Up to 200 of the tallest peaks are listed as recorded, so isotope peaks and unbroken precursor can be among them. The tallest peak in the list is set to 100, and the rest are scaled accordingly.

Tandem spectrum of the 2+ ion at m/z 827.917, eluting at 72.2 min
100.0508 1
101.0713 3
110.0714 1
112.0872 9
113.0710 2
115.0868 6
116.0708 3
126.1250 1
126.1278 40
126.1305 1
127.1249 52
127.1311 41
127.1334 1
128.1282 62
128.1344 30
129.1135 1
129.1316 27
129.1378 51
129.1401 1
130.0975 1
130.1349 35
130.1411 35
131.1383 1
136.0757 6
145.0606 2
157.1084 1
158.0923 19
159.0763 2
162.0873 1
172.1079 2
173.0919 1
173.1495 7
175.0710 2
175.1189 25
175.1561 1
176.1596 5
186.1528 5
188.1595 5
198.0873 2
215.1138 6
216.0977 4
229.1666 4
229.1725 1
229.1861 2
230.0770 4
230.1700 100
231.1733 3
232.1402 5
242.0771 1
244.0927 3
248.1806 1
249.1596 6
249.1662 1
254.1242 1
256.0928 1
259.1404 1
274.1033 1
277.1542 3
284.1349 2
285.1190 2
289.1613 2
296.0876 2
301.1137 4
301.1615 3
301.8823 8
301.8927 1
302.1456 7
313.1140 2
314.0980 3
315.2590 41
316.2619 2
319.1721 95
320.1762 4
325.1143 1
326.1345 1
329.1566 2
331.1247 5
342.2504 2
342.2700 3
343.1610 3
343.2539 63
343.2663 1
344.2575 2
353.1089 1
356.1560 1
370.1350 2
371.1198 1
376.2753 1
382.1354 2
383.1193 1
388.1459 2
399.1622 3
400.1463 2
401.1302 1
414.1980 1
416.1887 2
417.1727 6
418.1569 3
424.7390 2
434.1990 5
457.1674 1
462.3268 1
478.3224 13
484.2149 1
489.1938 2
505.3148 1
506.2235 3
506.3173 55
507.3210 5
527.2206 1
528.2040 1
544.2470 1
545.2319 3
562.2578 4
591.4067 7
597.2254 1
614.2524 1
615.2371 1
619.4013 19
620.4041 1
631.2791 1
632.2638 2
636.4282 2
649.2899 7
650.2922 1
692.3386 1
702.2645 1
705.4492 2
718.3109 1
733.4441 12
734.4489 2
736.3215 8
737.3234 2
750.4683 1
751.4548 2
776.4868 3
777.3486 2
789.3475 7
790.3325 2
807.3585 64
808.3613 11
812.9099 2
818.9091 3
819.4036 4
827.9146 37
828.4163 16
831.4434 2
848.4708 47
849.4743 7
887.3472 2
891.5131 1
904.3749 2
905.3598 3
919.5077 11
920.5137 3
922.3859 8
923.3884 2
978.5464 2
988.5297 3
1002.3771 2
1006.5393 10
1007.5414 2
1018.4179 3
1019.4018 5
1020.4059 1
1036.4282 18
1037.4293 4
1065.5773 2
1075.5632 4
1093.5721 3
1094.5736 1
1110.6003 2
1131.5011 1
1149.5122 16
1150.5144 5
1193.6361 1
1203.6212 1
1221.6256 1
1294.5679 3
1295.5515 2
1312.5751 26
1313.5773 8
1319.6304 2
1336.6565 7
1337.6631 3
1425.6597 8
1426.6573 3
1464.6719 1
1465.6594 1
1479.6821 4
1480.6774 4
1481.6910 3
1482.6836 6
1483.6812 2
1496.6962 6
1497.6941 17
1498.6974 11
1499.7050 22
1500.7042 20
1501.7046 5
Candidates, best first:
1. [TMT6plex]-LYINDASSQDSGR | 0.99
Mods: a TMT 6/10/11-plex tag on the N-terminus; Formula: C66[13C]4H112N19[15N]O26; Intensity explained: 84%; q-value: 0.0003; Source protein: Isoform 3 of Titin (Ttn, A2ASS6-3); Organism: Mus musculus; Neutral mass: 1653.819 Da
Identified fragments: 230.1700 intact tag, 319.1721 y3, 807.3585 y8, 343.2539 b1, 128.1282 reporter, 506.3173 b2, 127.1249 reporter, 129.1378 reporter, 848.4708 b5, 127.1311 reporter, 315.2590 a1, 126.1278 reporter, 827.9146 prec++, 130.1349 reporter, 130.1411 reporter, 128.1344 reporter, 129.1316 reporter, 1312.5751 y12, 175.1189 y1, 158.0923 y1-NH3, 619.4013 b3, 1036.4282 y10, 828.4163 prec++ isotope, 1149.5122 y11, 478.3224 a2, 733.4441 b4, 919.5077 b6, 808.3613 y8 isotope, 1006.5393 b7, 112.0872 Imm-R-NH3, 1313.5773 y12 isotope, 922.3859 y9, 736.3215 y7, 789.3475 y8-H2O, 1336.6565 b10, 302.1456 y3-NH3, 849.4743 b5 isotope, 649.2899 y6, 591.4067 a3, 249.1596 YI-CO internal, 417.1727 y4-NH3, 136.0757 Imm-Y, 215.1138 y2-NH3, 232.1402 y2, 1019.4018 y10-NH3, 434.1990 y4, 507.3210 b2 isotope, 1150.5144 y11 isotope, 331.1247 SQD internal, 1037.4293 y10 isotope, 819.4036 prec-NH3++, 230.0770 ND internal, 1075.5632 b8-H2O, 301.1137 NDA internal, 320.1762 y3 isotope, 562.2578 y5, 216.0977 SQ internal, 231.1733 intact tag isotope, 988.5297 b7-H2O, 818.9091 prec-H2O++, 418.1569 SSQD internal, 301.1615 y3-H2O, 1294.5679 y12-H2O, 101.0713 Imm-Q, 506.2235 YIND internal, 244.0927 QD internal, 1337.6631 b10 isotope, 1093.5721 b8, 920.5137 b6 isotope, 1018.4179 y10-H2O, 277.1542 YI internal, 343.1610 IND internal, 545.2319 y5-NH3, 905.3598 y9-NH3, 344.2575 b1 isotope, 388.1459 NDAS internal, 923.3884 y9 isotope, 978.5464 a7, 198.0873 SQ-H2O internal, 416.1887 y4-H2O, 159.0763 AS internal, 790.3325 y8-NH3, 1295.5515 y12-NH3, 1007.5414 b7 isotope, 1065.5773 a8, 632.2638 y6-NH3, 175.0710 SS internal, 904.3749 y9-H2O, 831.4434 b5-NH3, 313.1140 SQD-H2O internal, 737.3234 y7 isotope, 705.4492 a4, 1319.6304 b10-NH3, 316.2619 a1 isotope, 145.0606 SG internal, 734.4489 b4 isotope, 274.1033 DAS internal, 157.1084 y1-H2O, 891.5131 a6, 1131.5011 y11-H2O, 129.1135 Imm-R, 620.4041 b3 isotope, 414.1980 INDA internal, 1221.6256 b9, 631.2791 y6-H2O, 1203.6212 b9-H2O, 1094.5736 b8 isotope, 1020.4059 y10-NH3 isotope, 544.2470 y5-H2O, 718.3109 y7-H2O, 127.1334 reporter, 126.1305 reporter, 131.1383 reporter, 1193.6361 a9, 256.0928 DAS-H2O internal, 129.1401 reporter, 126.1250 reporter, 650.2922 y6 isotope

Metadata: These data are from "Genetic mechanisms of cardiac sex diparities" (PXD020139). The analysed material came from Mus musculus. Experimental condition: material: heart; mixed conditions: sexes and strains or genotypes in one TMT set; fraction: 3. The digest was prepared with trypsin. Measured on Q Exactive HF (HCD).